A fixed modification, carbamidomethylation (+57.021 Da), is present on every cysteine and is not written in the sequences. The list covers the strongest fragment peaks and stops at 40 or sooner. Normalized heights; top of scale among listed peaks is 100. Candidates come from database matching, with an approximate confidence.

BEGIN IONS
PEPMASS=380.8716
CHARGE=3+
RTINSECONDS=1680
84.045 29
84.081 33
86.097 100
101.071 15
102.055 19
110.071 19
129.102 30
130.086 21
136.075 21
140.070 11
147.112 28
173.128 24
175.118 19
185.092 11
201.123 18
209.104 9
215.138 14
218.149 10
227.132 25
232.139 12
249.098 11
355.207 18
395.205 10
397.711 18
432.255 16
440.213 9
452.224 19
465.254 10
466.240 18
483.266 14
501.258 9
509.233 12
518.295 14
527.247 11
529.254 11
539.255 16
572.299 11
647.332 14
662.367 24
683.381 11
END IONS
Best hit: QTVESIQHAK 99%
Mods: none
Molecular formula: C48H81N15O17
Monoisotopic mass: 1139.5935 Da
Precursor error: -0.5 ppm
Explained intensity: 59%
Cleavages seen: 5 of 9
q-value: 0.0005
Organism: Mus musculus
Order not fixed by the main ion series: Q1-E4, S5-I6
Annotated peaks: immonium E-H2O = 84.045, immonium K-NH3 = 84.081, immonium L/I = 86.097, a1 = 101.071, immonium E = 102.055, immonium H = 110.071, y1-H2O = 129.102, y1-NH3 = 130.086, y1 = 147.112, y2-NH3 = 201.123, internal HA = 209.104, y2 = 218.149, y3 = 355.207, y7-H2O 2+ = 397.711, b4-H2O = 440.213, y4-H2O = 465.254, y4-NH3 = 466.240, y4 = 483.266, b5-H2O = 527.247, y6 = 683.381
Another precursor seems to contribute: SGRPMASGYGR (3+, m/z 380.19): y1 = 175.118, y2 = 232.139, y3 = 395.205, y4 = 452.224, b5 = 529.254, y5 = 539.255

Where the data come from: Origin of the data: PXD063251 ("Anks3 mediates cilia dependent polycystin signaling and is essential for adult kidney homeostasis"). Origin (species): Mus musculus. Anti-Anks3 immunoprecipitation with Protein G magnetic beads; SDS-PAGE, 75 kDa band excised, in-gel reduction, alkylation and trypsin digestion; nanoACQUITY C18 nanoLC, Orbitrap HCD MS/MS, label-free quantitation, triplicate injections. The sample: strain: Pkd1 flox/flox; Pax8rtTA; TetOCre; material: primary kidney cell culture; extract: anti-Anks3 immunoprecipitate, 75 kDa gel band. The digestion used trypsin. Note that the instrument was Q Exactive Plus.